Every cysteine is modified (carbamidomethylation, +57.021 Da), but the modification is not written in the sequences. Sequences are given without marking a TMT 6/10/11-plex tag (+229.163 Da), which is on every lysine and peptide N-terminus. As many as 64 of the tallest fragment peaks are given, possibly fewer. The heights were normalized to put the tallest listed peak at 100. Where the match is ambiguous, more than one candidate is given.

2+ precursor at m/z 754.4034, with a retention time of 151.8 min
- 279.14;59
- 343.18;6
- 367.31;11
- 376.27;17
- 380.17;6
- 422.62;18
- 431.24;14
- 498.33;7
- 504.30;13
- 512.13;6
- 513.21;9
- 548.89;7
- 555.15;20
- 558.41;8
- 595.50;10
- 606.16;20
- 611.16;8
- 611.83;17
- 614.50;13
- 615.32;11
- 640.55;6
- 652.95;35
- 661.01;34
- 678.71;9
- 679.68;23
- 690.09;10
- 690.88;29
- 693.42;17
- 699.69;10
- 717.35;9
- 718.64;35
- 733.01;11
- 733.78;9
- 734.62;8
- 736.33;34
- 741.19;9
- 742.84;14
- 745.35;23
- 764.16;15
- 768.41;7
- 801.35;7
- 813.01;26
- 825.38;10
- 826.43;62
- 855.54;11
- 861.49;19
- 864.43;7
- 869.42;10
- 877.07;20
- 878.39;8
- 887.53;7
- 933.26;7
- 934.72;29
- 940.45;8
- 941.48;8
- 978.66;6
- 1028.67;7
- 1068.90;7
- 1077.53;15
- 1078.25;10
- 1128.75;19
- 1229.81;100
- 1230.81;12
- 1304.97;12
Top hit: IIGWGVDGTTPY, probability 0.98
Mods: only the fixed ones
Molecular formula: C68[13C]4H107N14[15N]O20
Mass error: +0.1 ppm
Bond coverage: 6 of 11
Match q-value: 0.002
Species: Paratrimastix pyriformis
Specificity: one end was not made by the enzyme
Stretches of unproven order: I2-G3, G5-V6, D7-T9, P11-Y12
What each peak is:
  279.14 y2
  380.17 y3
  652.95 y6
  343.18 b1
  513.21 b3
  699.69 b4
  855.54 b6
  1128.75 b9
  1229.81 b10
  745.35 precursor-H2O++
  1230.81 b10 isotope

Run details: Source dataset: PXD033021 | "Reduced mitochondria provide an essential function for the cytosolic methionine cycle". Origin (species): Paratrimastix pyriformis. Sample details: material: cells; tmt channels: differential centrifugation subcellular fractions (LOPIT). Digestion protease: trypsin. Acquired on Orbitrap Fusion with CID. Low-resolution MS/MS; allow 0.5 m/z on fragment masses.